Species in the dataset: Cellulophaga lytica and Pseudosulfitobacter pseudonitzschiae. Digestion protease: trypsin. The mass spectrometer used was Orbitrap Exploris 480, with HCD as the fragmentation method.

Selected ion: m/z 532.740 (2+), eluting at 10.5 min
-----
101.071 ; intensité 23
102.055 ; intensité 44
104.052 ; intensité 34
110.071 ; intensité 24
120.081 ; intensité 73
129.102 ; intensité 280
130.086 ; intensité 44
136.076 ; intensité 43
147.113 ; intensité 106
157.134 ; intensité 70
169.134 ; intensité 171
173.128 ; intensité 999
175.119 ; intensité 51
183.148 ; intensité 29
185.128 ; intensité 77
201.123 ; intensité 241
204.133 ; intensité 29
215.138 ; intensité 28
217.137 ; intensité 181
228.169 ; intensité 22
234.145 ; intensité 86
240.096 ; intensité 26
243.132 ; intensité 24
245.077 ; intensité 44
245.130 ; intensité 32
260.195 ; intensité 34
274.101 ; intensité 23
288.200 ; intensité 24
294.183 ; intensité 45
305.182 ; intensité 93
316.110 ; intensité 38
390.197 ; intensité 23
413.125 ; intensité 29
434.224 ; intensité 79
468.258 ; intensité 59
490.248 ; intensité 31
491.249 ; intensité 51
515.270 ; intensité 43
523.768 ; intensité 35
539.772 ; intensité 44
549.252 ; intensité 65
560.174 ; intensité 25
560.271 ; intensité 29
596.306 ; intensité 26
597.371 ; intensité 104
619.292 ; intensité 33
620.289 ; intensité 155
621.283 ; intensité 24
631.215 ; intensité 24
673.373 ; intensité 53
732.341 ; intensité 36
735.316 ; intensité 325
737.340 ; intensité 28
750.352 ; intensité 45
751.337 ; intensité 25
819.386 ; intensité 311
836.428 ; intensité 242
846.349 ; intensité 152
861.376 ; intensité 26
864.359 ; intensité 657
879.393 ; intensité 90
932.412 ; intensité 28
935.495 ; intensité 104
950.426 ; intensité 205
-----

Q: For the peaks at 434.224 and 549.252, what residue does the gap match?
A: Delta = 115.028; match: aspartate (D) (residue mass 115.027).

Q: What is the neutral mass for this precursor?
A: 1063.465 Da, found by subtracting 1.00728 from the m/z and multiplying the difference by 2.

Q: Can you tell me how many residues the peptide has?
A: Residues: 10.

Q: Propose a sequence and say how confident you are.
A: {"SLEDADEASK": "confident, 99%"}

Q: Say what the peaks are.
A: 147.113: y(1); 234.145: y(2); 305.182: y(3); 434.224: y(4); 549.252: y(5); 620.289: y(6); 735.316: y(7); 864.359: y(8); 201.123: b(2); 129.102: y(1)-H2O; 130.086: y(1)-NH3; 846.349: y(8)-H2O; 173.128: a(2); 215.138: int(LE-CO); 243.132: int(LE); 245.077: int(ED); 102.055: Imm-E